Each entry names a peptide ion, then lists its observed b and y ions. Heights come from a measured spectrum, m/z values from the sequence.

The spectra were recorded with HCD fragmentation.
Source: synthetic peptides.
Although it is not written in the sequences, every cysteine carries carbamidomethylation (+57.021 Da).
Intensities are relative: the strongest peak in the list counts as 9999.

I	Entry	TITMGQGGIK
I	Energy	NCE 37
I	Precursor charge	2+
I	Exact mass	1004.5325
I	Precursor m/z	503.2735
| mass/charge | abundance | annotation |
| ---: | ---: | ---: |
| 147.1128 | 1800 | y1 |
| 215.1390 | 4699 | b2 |
| 260.1969 | 900 | y2 |
| 316.1867 | 1000 | b3 |
| 317.2183 | 1400 | y3 |
| 374.2398 | 4399 | y4 |
| 502.2984 | 800 | y5 |
| 559.3198 | 7597 | y6 |
| 690.3604 | 3200 | y7 |
| 791.4080 | 9999 | y8 |

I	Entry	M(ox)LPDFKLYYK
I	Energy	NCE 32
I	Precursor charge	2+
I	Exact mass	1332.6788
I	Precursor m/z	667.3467
| mass/charge | abundance | annotation |
| ---: | ---: | ---: |
| 147.1128 | 1300 | y1 |
| 261.1267 | 2800 | b2 |
| 310.1761 | 1200 | y2 |
| 358.1795 | 100 | b3 |
| 431.2471 | 200 | y6++ |
| 473.2395 | 1000 | y3 |
| 488.7606 | 200 | y7++ |
| 537.2869 | 5800 | y8++ |
| 586.3235 | 1300 | y4 |
| 593.8290 | 300 | y9++ |
| 714.4185 | 600 | y5 |
| 861.4869 | 1700 | y6 |
| 976.5139 | 900 | y7 |
| 1024.5172 | 200 | b8 |
| 1073.5667 | 9999 | y8 |
| 1186.6506 | 200 | y9 |

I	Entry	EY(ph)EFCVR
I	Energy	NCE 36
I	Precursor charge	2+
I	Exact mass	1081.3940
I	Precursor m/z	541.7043
| mass/charge | abundance | annotation |
| ---: | ---: | ---: |
| 175.1190 | 5497 | y1 |
| 274.1874 | 4099 | y2 |
| 373.0795 | 900 | b2 |
| 434.2180 | 9999 | y3 |
| 502.1221 | 300 | b3 |
| 581.2864 | 8998 | y4 |
| 710.3290 | 6201 | y5 |
| 953.3587 | 1000 | y6 |

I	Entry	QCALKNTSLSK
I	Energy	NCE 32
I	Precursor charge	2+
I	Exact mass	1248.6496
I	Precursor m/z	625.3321
| mass/charge | abundance | annotation |
| ---: | ---: | ---: |
| 147.1128 | 7245 | y1 |
| 234.1448 | 9999 | y2 |
| 289.0965 | 2463 | b2 |
| 347.2289 | 1739 | y3 |
| 360.1336 | 2610 | b3 |
| 434.2609 | 870 | y4 |
| 473.2177 | 1449 | b4 |
| 481.2875 | 724 | y9++ |
| 535.3086 | 1883 | y5 |
| 552.2793 | 1014 | b10++ |
| 561.3028 | 3767 | y10++ |
| 649.3515 | 4926 | y6 |
| 777.4465 | 4492 | y7 |
| 890.5306 | 3044 | y8 |
| 961.5677 | 5073 | y9 |

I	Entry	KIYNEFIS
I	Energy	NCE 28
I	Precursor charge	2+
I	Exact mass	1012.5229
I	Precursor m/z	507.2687
| mass/charge | abundance | annotation |
| ---: | ---: | ---: |
| 106.0499 | 2600 | y1 |
| 219.1339 | 1999 | y2 |
| 242.1863 | 400 | b2 |
| 324.6712 | 500 | b5++ |
| 519.2925 | 500 | b4 |
| 648.3351 | 7499 | b5 |
| 795.4036 | 9999 | b6 |
| 908.4876 | 2300 | b7 |

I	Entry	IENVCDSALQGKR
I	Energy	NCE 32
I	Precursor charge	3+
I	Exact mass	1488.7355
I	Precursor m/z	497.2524
| mass/charge | abundance | annotation |
| ---: | ---: | ---: |
| 175.1190 | 2199 | y1 |
| 243.1339 | 5297 | b2 |
| 301.1927 | 500 | y5++ |
| 303.2139 | 400 | y2 |
| 336.7112 | 200 | y6++ |
| 357.1768 | 1899 | b3 |
| 360.2354 | 3899 | y3 |
| 380.2272 | 1200 | y7++ |
| 437.7407 | 1000 | y8++ |
| 456.2453 | 400 | b4 |
| 488.2939 | 4299 | y4 |
| 517.7560 | 7997 | y9++ |
| 567.2902 | 3601 | y10++ |
| 601.3780 | 3601 | y5 |
| 624.3117 | 5497 | y11++ |
| 672.4152 | 2600 | y6 |
| 688.8330 | 3999 | y12++ |
| 759.4471 | 5200 | y7 |
| 874.4741 | 6201 | y8 |
| 889.3720 | 200 | b8 |
| 1034.5048 | 9999 | y9 |
| 1133.5731 | 800 | y10 |

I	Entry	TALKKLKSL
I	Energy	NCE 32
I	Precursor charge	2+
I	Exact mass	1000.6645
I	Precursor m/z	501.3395
| mass/charge | abundance | annotation |
| ---: | ---: | ---: |
| 132.1019 | 1800 | y1 |
| 173.0921 | 9999 | b2 |
| 219.1339 | 6601 | y2 |
| 286.1761 | 1500 | b3 |
| 347.2289 | 3200 | y3 |
| 358.7551 | 2199 | y6++ |
| 392.2762 | 6601 | b7++ |
| 414.2711 | 600 | b4 |
| 415.2971 | 7900 | y7++ |
| 435.7922 | 3999 | b8++ |
| 450.8157 | 5600 | y8++ |
| 460.3130 | 1999 | y4 |
| 542.3661 | 1800 | b5 |
| 588.4079 | 6498 | y5 |
| 655.4501 | 3798 | b6 |
| 716.5029 | 7201 | y6 |
| 783.5451 | 1000 | b7 |
| 829.5870 | 4499 | y7 |
| 870.5771 | 200 | b8 |
| 900.6241 | 400 | y8 |

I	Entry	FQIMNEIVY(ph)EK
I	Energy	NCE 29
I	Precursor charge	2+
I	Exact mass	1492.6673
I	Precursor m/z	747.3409
| mass/charge | abundance | annotation |
| ---: | ---: | ---: |
| 147.1128 | 500 | y1 |
| 276.1343 | 9999 | b2 |
| 389.2183 | 2700 | b3 |
| 519.1851 | 3601 | y3 |
| 609.7775 | 200 | y9++ |
| 618.2535 | 2500 | y4 |
| 673.8067 | 100 | y10++ |
| 731.3375 | 2199 | y5 |
| 860.3801 | 1000 | y6 |
| 974.4230 | 3501 | y7 |
| 1105.4635 | 6401 | y8 |
| 1218.5476 | 7299 | y9 |

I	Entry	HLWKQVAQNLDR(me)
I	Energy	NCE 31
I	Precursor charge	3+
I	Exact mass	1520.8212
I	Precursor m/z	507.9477
| mass/charge | abundance | annotation |
| ---: | ---: | ---: |
| 189.1346 | 6000 | y1 |
| 251.1503 | 6801 | b2 |
| 304.1616 | 1500 | y2 |
| 330.1772 | 500 | y5++ |
| 347.1952 | 1600 | b5++ |
| 396.7294 | 1700 | b6++ |
| 415.2299 | 500 | y7++ |
| 417.2456 | 2300 | y3 |
| 432.2480 | 600 | b7++ |
| 437.2296 | 2500 | b3 |
| 496.2773 | 400 | b8++ |
| 531.2885 | 6801 | y4 |
| 543.3067 | 2400 | y9++ |
| 565.3245 | 2099 | b4 |
| 636.3464 | 3501 | y10++ |
| 659.3471 | 7699 | y5 |
| 692.8884 | 2300 | y11++ |
| 693.3831 | 1400 | b5 |
| 730.3842 | 9999 | y6 |
| 829.4526 | 5400 | y7 |
| 863.4886 | 400 | b7 |
| 957.5112 | 3300 | y8 |

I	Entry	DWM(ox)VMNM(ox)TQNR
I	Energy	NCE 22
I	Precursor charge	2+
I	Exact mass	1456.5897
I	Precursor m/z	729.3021
| mass/charge | abundance | annotation |
| ---: | ---: | ---: |
| 175.1190 | 900 | y1 |
| 289.1619 | 2099 | y2 |
| 302.1135 | 2099 | b2 |
| 417.2205 | 1500 | y3 |
| 449.1489 | 8197 | b3 |
| 518.2681 | 3401 | y4 |
| 548.2173 | 4899 | b4 |
| 578.7490 | 6498 | y9++ |
| 665.3035 | 1700 | y5 |
| 671.7887 | 1500 | y10++ |
| 679.2578 | 1600 | b5 |
| 779.3464 | 5800 | y6 |
| 793.3008 | 200 | b6 |
| 910.3870 | 9999 | y7 |
| 940.3362 | 1400 | b7 |
| 1009.4554 | 6899 | y8 |
| 1041.3838 | 500 | b8 |
| 1156.4907 | 1800 | y9 |
| 1169.4424 | 500 | b9 |
| 1283.4854 | 200 | b10 |